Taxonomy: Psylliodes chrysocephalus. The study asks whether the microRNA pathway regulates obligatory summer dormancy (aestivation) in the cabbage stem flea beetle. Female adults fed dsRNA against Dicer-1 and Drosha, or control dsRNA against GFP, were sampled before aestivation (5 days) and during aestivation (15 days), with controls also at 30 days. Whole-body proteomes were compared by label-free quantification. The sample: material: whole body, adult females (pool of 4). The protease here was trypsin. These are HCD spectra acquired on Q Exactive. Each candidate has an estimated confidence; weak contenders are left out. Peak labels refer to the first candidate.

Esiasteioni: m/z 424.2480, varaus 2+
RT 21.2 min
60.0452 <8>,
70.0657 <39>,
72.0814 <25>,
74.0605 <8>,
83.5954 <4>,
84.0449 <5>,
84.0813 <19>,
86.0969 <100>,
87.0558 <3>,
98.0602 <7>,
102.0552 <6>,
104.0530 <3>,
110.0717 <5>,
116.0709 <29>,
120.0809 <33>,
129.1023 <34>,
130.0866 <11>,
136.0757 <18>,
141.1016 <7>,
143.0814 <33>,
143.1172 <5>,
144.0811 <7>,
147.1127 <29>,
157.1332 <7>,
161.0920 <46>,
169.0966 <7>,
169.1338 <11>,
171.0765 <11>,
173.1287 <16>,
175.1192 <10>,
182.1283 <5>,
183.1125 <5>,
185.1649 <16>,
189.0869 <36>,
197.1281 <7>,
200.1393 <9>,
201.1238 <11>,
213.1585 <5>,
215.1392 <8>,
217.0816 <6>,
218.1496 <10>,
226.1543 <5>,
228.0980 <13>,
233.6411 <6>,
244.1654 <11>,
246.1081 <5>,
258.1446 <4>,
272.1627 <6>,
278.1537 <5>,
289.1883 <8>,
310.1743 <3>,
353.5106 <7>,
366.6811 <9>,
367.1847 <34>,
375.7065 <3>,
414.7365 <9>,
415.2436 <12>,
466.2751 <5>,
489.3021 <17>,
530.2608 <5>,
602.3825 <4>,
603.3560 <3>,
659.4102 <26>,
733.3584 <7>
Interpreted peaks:
mz,ion
60.05,a1
74.06,immonium T
84.08,immonium K-NH3
86.10,immonium L/I
129.10,y1-H2O
130.09,y1-NH3
143.08,int(AA)
147.11,y1
161.09,a2
171.08,b2-H2O
189.09,b2
200.14,y2-H2O
201.12,y2-NH3
218.15,y2
228.10,b3-H2O
246.11,b3
258.14,int(GLS)
272.16,y3-NH3
289.19,y3
415.24,parent-H2O++
489.30,y5
602.38,y6
659.41,y7
Rank 1: STGLSLAAK (99%)
Modifications: none; Calculated monoisotopic mass: 846.4811 Da; Mass error: +0.4 ppm; Share of listed intensity explained: 53%; Bond coverage: 6 of 8; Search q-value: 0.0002